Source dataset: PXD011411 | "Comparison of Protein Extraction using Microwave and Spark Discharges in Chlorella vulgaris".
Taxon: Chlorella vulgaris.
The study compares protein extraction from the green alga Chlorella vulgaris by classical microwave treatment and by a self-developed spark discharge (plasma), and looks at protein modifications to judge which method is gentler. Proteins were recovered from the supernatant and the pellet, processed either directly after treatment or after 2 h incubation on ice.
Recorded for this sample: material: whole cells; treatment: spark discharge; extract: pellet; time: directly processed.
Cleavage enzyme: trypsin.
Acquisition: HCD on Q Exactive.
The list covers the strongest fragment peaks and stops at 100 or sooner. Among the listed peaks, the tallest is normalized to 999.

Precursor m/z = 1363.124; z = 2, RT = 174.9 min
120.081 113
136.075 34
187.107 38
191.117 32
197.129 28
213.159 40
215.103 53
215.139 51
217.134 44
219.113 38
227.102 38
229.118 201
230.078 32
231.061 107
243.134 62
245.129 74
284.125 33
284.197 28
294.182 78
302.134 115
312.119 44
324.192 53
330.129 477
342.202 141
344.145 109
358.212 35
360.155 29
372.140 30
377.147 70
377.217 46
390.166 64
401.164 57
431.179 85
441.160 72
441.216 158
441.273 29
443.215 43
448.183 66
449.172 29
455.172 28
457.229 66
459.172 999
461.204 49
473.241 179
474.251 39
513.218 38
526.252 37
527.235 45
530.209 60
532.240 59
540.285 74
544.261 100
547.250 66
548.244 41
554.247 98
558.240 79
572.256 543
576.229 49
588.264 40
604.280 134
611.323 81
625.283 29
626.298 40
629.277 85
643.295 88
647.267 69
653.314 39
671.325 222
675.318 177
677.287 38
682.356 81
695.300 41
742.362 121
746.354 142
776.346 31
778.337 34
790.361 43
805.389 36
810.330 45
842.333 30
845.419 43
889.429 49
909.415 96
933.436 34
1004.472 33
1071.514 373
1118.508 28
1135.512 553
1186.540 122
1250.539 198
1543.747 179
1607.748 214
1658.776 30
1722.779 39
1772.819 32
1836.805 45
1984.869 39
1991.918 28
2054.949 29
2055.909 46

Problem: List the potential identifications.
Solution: DDVEIVAFNDPFIDPEYAAYM[+15.9949]FK
Probability: 0.99
Runners-up: none

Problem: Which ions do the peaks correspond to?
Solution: [(294.182, "y2"), (441.216, "y3"), (604.280, "y4"), (675.318, "y5"), (746.354, "y6"), (909.415, "y7"), (1135.512, "y9"), (1250.539, "y10"), (1607.748, "y13"), (1722.779, "y14"), (1836.805, "y15"), (231.061, "b2"), (330.129, "b3"), (459.172, "b4"), (572.256, "b5"), (671.325, "b6"), (742.362, "b7"), (889.429, "b8"), (1118.508, "b10"), (377.217, "y3-CH4SO"), (540.285, "y4-CH4SO"), (611.323, "y5-CH4SO"), (682.356, "y6-CH4SO"), (845.419, "y7-CH4SO"), (1071.514, "y9-CH4SO"), (1186.540, "y10-CH4SO"), (1543.747, "y13-CH4SO"), (1658.776, "y14-CH4SO"), (1772.819, "y15-CH4SO"), (312.119, "b3-H2O"), (441.160, "b4-H2O"), (554.247, "b5-H2O"), (653.314, "b6-H2O"), (302.134, "a3"), (431.179, "a4"), (544.261, "a5"), (187.107, "internal DV-CO"), (191.117, "internal AF-CO"), (213.159, "internal IV"), (215.103, "internal DV"), (215.139, "internal EI-CO"), (217.134, "internal PF-CO"), (219.113, "internal AF"), (227.102, "internal PE"), (229.118, "internal VE"), (230.078, "internal ND"), (243.134, "internal EI"), (245.129, "internal PF"), (284.197, "internal IVA"), (324.192, "internal VEI-H2O"), (342.202, "internal VEI"), (344.145, "internal DVE"), (358.212, "internal PFI"), (360.155, "internal DPF"), (377.147, "internal FND"), (390.166, "internal PEY"), (441.273, "internal VEIV"), (448.183, "internal AFND"), (457.229, "internal DVEI"), (461.204, "internal PEYA"), (473.241, "internal DPFI"), (532.240, "internal PEYAA"), (695.300, "internal PEYAAY"), (120.081, "F immonium"), (136.075, "Y immonium")]

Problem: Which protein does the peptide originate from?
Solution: Glyceraldehyde-3-phosphate dehydrogenase (D9Q98_008926, A0A9D4YTN3), residues 26 to 48.

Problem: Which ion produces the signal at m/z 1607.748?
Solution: It is y13 at m/z 1607.748: the last 13 residues (PFIDPEYAAYMFK), charge 1+.

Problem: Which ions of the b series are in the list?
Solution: b2, b3, b4, b5, b6, b7, b8 and b10.

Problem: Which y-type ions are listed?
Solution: y2, y3, y4, y5, y6, y7, y9, y10, y13, y14 and y15.